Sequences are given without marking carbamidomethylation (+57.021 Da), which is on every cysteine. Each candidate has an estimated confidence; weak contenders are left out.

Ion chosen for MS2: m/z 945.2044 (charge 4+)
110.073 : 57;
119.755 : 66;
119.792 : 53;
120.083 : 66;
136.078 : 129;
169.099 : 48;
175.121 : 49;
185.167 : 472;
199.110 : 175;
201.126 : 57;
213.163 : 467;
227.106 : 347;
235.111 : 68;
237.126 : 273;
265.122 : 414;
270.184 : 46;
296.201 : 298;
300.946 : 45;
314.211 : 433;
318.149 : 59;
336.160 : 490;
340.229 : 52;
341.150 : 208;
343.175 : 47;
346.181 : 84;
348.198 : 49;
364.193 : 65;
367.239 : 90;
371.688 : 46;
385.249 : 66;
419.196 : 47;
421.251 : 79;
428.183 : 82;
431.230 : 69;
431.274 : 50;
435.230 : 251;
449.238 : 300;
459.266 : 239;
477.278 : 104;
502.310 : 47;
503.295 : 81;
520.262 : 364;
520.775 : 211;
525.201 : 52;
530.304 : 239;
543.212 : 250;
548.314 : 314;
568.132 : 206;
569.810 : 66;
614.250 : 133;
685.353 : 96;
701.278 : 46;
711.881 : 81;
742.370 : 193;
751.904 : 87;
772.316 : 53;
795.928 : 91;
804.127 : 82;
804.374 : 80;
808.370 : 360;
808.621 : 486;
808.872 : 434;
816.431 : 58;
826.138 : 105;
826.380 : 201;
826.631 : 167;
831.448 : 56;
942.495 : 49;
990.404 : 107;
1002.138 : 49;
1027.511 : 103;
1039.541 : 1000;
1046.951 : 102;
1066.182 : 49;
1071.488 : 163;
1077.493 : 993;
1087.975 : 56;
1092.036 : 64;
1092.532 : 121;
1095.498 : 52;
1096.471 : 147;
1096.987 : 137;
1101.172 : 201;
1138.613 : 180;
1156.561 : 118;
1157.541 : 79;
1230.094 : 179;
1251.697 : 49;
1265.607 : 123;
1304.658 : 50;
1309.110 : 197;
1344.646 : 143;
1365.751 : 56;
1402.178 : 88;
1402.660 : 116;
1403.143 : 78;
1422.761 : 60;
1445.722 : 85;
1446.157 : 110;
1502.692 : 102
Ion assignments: 110.073 immonium H, 120.083 immonium F, 136.078 immonium Y, 169.099 internal AP, 175.121 y1, 185.167 a2, 199.110 internal PE-CO, 201.126 internal VT, 213.163 b2, 227.106 internal PE, 235.111 internal YA, 237.126 internal TY-CO, 265.122 internal TY, 296.201 b3-H2O, 314.211 b3, 318.149 internal TYA-H2O, 336.160 internal TYA, 341.150 internal PEN, 343.175 y6++, 346.181 internal VTY-H2O, 364.193 internal VTY, 371.688 y7++, 428.183 internal PENS, 435.230 internal VTYA, 459.266 b4-H2O, 477.278 b4, 530.304 b5-H2O, 543.212 internal PENSD, 548.314 b5, 569.810 y11++, 614.250 internal PENSDA, 685.353 y6, 742.370 y7, 751.904 y14++, 816.431 y15++, 942.495 y9, 1002.138 y27+++, 1027.511 y18++, 1039.541 y10, 1092.036 y19++, 1092.532 y19++ iso1, 1101.172 y30+++, 1138.613 y11, 1156.561 y20++, 1230.094 y21++, 1251.697 y12, 1265.607 y22++, 1309.110 y23++, 1344.646 y24++, 1365.751 y13, 1502.692 y27++
Leading candidate: LVTYAPENSDASAFEEYCVEHNIVPSIGHSNATR
P(correct): 0.99
PTMs: only the fixed ones
Elemental formula: C163H245N45O57S
Calculated monoisotopic mass: 3776.7377 Da
Bond coverage: 22 of 33
Order not fixed by the main ion series: L1-V2, P6-E7, N8-D10, Y17-V19, S26-I27, H29-T33

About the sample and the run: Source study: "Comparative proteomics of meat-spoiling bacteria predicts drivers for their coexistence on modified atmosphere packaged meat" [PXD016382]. Peptides were produced with trypsin as the protease. The measurements used Q Exactive HF-X as the mass spectrometer and HCD for fragmentation.